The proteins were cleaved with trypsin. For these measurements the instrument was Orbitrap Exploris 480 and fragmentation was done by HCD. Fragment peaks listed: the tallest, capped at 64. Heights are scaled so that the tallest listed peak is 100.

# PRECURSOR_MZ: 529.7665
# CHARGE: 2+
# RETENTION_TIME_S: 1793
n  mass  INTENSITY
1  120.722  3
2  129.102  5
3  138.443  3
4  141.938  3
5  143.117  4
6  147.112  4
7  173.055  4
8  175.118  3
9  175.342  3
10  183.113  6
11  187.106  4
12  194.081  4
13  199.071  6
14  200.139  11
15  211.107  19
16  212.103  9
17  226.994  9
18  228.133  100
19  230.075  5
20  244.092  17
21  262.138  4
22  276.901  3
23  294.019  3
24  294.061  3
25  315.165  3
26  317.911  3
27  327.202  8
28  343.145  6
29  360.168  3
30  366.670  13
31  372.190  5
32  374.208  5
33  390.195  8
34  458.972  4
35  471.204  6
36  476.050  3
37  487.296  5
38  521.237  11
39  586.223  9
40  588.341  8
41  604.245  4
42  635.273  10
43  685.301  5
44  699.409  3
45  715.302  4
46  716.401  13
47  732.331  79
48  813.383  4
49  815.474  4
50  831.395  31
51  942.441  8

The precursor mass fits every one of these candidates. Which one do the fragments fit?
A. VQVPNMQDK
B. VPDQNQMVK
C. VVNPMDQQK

Candidate A: VQVPNMQDK.

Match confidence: near certain, 99%
Ion assignments: {"129.102": "y1-H2O", "147.112": "y1", "200.139": "a2", "211.107": "b2-NH3", "212.103": "PN internal", "228.133": "b2", "244.092": "QD internal", "262.138": "y2", "327.202": "b3", "366.670": "y6^2", "372.190": "y3-H2O", "390.195": "y3", "521.237": "y4", "586.223": "PNMQD internal", "635.273": "y5", "715.302": "y6-NH3", "732.331": "y6", "813.383": "y7-H2O", "831.395": "y7", "942.441": "y8-NH3"}